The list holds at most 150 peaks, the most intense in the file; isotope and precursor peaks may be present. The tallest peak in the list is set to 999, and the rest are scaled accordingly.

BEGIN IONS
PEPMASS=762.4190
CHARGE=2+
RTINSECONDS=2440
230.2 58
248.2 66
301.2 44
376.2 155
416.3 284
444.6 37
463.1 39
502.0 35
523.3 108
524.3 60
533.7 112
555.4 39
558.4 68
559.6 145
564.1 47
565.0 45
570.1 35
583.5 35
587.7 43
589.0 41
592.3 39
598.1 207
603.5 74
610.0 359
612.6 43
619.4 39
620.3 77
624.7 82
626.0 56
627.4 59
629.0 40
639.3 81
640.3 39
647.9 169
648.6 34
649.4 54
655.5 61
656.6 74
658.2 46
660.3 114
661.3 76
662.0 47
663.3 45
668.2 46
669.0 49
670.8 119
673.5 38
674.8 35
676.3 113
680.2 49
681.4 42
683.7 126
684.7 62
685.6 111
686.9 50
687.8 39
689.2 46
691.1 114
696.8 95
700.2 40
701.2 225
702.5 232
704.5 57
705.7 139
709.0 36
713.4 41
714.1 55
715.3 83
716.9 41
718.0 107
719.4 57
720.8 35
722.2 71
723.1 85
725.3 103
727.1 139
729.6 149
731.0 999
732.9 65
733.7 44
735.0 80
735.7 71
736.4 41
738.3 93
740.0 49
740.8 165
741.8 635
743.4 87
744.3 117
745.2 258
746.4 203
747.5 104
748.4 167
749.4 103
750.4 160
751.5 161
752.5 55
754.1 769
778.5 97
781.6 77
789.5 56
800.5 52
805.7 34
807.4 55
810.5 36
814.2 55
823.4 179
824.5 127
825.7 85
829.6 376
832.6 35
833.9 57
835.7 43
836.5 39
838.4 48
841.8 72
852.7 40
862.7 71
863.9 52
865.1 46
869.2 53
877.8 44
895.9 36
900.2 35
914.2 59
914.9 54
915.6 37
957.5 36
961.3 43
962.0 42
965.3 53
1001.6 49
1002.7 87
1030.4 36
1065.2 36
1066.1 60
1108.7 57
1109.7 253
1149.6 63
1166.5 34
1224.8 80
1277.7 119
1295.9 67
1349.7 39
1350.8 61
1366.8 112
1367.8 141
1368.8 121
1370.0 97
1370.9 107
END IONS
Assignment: [TMT6plex]-ADK[Acetyl]DYHFK[TMT6plex] (90%)
Modifications: a TMT 6/10/11-plex tag on the N-terminus, acetylation on K3 and a TMT 6/10/11-plex tag on K8
Monoisotopic mass: 1522.8186 Da
Mass error: +3.2 ppm
Explained intensity: 8%
Species: Homo sapiens
Neutral mass: 1522.823 Da
Order not shown by the fragments: K3-D4
Fragment annotation:
ion	m/z
b2	416.3
b4	701.2
y4	823.4
y1	376.2
y3	660.3
y2	523.3
y6	1108.7
b1	301.2

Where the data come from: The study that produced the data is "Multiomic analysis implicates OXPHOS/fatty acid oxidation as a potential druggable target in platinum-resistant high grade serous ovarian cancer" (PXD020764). Sample source (organism): Homo sapiens. The sample: material: cells; health: high grade serous ovarian cancer; extract: acetyl-lysine peptide enrichment (acetylome); multiplexed conditions: cell line pairs (platinum-sensitive and resistant), carboplatin 8 h, 24 h or vehicle, plus bridge channel. Peptides were produced with trypsin as the protease. Fragmentation: CID; instrument: Orbitrap Fusion. Fragment m/z values are accurate only to about 0.5.